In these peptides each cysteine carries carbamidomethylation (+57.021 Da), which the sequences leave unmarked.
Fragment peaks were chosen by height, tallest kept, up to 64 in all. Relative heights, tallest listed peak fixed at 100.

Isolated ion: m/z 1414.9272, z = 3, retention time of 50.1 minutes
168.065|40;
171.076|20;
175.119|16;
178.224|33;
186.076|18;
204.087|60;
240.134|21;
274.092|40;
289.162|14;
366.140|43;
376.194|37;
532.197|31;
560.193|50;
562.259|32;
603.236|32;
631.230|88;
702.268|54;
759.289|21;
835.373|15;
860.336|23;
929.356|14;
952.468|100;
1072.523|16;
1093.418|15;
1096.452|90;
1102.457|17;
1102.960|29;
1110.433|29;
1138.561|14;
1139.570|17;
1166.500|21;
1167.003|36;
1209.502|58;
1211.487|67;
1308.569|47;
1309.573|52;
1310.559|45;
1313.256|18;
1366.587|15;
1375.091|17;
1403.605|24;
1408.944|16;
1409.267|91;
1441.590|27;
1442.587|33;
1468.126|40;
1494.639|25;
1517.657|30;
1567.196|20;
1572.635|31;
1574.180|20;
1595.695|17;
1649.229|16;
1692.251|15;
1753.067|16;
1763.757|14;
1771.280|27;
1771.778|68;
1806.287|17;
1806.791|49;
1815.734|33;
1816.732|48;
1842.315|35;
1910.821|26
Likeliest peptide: CFDHAAGTSYVVGETWEKPYQ(+0.98)GWMMVDCTCLGEGSGR [strong]
Monoisotopic mass: 4241.7686 Da
Error: -2.1 ppm
Explained intensity: 73%
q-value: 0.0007
Measured neutral mass: 4241.760 Da
Stretches of unproven order: C1-H4, S9-Y10, G13-E14, W16-E17, P19-Q21, G22-W23, C28-T29, C30-L31, G32-E33, G34-G36
Peak assignments:
* 175.119 = y_1 +R
* 376.194 = y_4 +GSG
* 562.259 = y_6 +GE
* 835.373 = y_8 +CL
* 1096.452 = y_10 +CT
* 1211.487 = y_11 +D
* 1310.559 = y_12 +V
* 1441.590 = y_13 +M
* 1572.635 = y_14 +M
* 1815.734 = y_16 +GW
* 1102.960 = y_19++ +PYQ(+0.98)
* 1167.003 = y_20++ +K
* 1375.091 = y_23++ +TWE
* 1468.126 = y_25++ +GE
* 1517.657 = y_26++ +V
* 1567.196 = y_27++ +V
* 1692.251 = y_29++ +SY
* 1771.280 = y_31++ +GT
* 1806.791 = y_32++ +A
* 1842.315 = y_33++ +A
* 560.193 = b_4
* 631.230 = b_5 +A
* 702.268 = b_6 +A
* 759.289 = b_7 +G
* 860.336 = b_8 +T
* 1110.433 = b_10 +SY
* 1209.502 = b_11 +V
* 1308.569 = b_12 +V
* 1494.639 = b_14 +GE
* 1595.695 = b_15 +T
* 1910.821 = b_17 +WE
* 1574.180 = b_27++
* 1366.587 = y_23-NH3++
* 929.356 = b_9-H2O
* 1763.757 = b_16-H2O
* 532.197 = a_4
* 603.236 = a_5
* 1408.944 = prec-H2O+++
* 1409.267 = prec-NH3+++
* 1309.573 = b_12 isotope
* 1442.587 = y_13 isotope
* 1771.778 = y_31++ isotope
* 1816.732 = y_16 isotope

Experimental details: Sample from Homo sapiens. Enzyme: trypsin. Instrument and fragmentation method: Orbitrap Fusion Lumos, HCD.